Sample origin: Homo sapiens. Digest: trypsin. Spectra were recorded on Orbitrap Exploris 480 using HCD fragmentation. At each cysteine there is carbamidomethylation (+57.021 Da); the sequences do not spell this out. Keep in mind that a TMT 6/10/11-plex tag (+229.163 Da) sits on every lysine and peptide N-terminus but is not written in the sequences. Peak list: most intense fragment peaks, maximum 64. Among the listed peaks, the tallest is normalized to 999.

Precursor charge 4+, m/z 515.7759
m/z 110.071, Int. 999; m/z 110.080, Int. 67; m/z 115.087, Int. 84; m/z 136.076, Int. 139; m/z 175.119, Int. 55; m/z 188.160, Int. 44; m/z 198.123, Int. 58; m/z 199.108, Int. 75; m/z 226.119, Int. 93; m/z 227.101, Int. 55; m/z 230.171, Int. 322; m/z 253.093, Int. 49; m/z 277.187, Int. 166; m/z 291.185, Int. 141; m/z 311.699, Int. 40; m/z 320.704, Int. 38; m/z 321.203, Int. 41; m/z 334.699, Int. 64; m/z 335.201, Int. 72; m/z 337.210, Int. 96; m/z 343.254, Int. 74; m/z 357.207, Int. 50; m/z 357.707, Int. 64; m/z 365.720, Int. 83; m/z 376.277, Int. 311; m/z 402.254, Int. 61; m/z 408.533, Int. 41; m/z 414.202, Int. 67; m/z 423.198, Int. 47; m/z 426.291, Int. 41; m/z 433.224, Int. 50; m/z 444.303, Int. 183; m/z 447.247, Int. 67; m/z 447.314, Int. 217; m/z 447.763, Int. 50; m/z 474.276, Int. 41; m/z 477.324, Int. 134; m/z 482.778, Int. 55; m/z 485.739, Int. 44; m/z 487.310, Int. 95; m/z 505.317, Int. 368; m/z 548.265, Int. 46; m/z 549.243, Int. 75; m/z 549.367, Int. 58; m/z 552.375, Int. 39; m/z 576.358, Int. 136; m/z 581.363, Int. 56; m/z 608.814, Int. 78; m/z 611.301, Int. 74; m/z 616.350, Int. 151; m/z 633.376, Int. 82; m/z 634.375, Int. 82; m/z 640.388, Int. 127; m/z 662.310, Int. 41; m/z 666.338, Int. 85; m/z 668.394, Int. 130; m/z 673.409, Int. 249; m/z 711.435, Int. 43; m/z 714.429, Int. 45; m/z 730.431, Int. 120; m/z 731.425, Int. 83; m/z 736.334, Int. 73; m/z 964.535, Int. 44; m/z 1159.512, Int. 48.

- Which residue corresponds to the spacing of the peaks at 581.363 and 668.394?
  gap=87.031; residue=serine (S); residue mass=87.032

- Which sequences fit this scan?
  {"ITHSPQAHDNPQEK": "high"}

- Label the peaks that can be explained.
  [(110.071, "H immonium"), (505.317, "y_2"), (230.171, "cleaved tag"), (376.277, "y_1"), (444.303, "b_2"), (616.350, "y_3-NH3"), (291.185, "b_3++"), (668.394, "b_4"), (730.431, "y_4"), (487.310, "y_2-H2O"), (226.119, "int PQ"), (365.720, "y_4++"), (633.376, "y_3"), (608.814, "b_9++"), (549.243, "int PQAHD"), (343.254, "b_1"), (447.247, "b_6++"), (334.699, "b_4++"), (198.123, "int PQ-CO"), (581.363, "b_3"), (482.778, "b_7++"), (357.207, "y_4-NH3++"), (253.093, "int HD"), (423.198, "int THSP"), (964.535, "b_7"), (426.291, "b_2-H2O")]

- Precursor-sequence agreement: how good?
  The calculated value is m/z 515.7786, and the resulting error is -5.2 ppm.

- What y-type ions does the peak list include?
  y1, y2, y3 and y4.

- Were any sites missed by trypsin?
  No, none.